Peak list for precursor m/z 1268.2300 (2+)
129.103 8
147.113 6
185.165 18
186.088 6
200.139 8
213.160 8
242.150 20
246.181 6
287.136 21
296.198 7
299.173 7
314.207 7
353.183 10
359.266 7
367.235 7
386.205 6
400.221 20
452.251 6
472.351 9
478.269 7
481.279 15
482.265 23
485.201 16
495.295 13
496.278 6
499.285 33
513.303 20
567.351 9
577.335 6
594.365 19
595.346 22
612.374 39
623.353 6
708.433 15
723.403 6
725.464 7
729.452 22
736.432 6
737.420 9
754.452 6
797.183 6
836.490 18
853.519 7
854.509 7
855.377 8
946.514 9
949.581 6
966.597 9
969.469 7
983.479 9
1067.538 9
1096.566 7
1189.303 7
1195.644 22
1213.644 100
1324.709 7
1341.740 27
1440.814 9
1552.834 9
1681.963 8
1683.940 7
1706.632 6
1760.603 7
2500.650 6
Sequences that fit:
#1 VITANILQLQVKPSANDQELLVK at M+1	highly likely
Modifications: none | Formula: C113H196N30O35 | Theoretical neutral mass: 2533.4479 Da | Share of listed intensity explained: 72% | Bond coverage: 15 of 22 | Protein's organism: Homo sapiens | Precursor neutral mass: 2534.445 Da (M+1 peak)
Labelled peaks:
129.103 y1-H2O
147.113 y1
185.165 a2
186.088 int. AN
213.160 b2
242.150 int. LQ
246.181 y2
287.136 int. TAN
296.198 b3-H2O
299.173 int. ANI
314.207 b3
359.266 y3
367.235 b4-H2O
400.221 int. ITAN
472.351 y4
481.279 b5-H2O
482.265 b5-NH3
485.201 int. PSAND
499.285 b5
594.365 b6-H2O
595.346 b6-NH3
612.374 b6
708.433 b7-NH3
725.464 b7
729.452 y6
836.490 b8-NH3
853.519 b8
949.581 b9-NH3
966.597 b9
1195.644 y11-H2O
1213.644 y11
1324.709 y12-NH3
1341.740 y12
1440.814 y13
1681.963 y15

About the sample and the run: The sample was sourced from Homo sapiens. Protein digestion was performed with trypsin. MS/MS fragmentation: HCD.